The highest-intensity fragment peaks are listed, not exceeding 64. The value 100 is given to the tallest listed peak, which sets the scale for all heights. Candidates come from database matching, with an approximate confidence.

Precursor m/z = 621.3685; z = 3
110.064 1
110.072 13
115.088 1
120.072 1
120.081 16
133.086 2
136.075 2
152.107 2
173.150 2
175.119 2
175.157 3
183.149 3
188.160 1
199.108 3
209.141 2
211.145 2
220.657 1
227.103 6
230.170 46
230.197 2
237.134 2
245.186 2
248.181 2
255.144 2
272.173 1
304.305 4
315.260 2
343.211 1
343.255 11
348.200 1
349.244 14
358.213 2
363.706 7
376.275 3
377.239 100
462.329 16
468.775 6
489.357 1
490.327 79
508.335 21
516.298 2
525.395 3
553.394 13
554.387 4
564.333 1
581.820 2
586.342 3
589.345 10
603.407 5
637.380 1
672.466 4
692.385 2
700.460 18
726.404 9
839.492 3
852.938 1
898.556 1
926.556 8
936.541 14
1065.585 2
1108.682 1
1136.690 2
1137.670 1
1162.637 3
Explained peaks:
175.119 → y1
272.173 → y2
343.211 → y3
589.345 → y5
726.404 → y6
363.706 → y6²⁺
839.492 → y7
936.541 → y8
468.775 → y8²⁺
1065.585 → y9
1162.637 → y10
581.820 → y10²⁺
343.255 → b1
553.394 → b3
700.460 → b4
926.556 → b6
1136.690 → b8
637.380 → b9²⁺
255.144 → y2-NH3
315.260 → a1
525.395 → a3
672.466 → a4
898.556 → a6
358.213 → internal PLF
110.072 → imm(H)
120.081 → imm(F)
230.170 → tag ion
Proposed sequence: (tmt)-LPLFPEPLHVFAPR (secure, 99%)
Modifications: a TMT 6/10/11-plex tag on the N-terminus
Formula: C89[13C]4H141N20[15N]O19
Calculated monoisotopic mass: 1861.0817 Da
Precursor mass error: +1.0 ppm
Backbone bonds with an ion: 11 of 13
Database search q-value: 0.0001
Neutral mass: 1861.084 Da

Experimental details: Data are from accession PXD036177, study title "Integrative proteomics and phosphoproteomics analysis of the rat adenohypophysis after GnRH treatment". Sample species: Rattus norvegicus. The sample: material: adenohypophysis; multiplexed conditions: negative control and GnRH (gonadorelin) treated. Protease: trypsin. The instrument in this experiment was Q Exactive HF; ions were fragmented by HCD.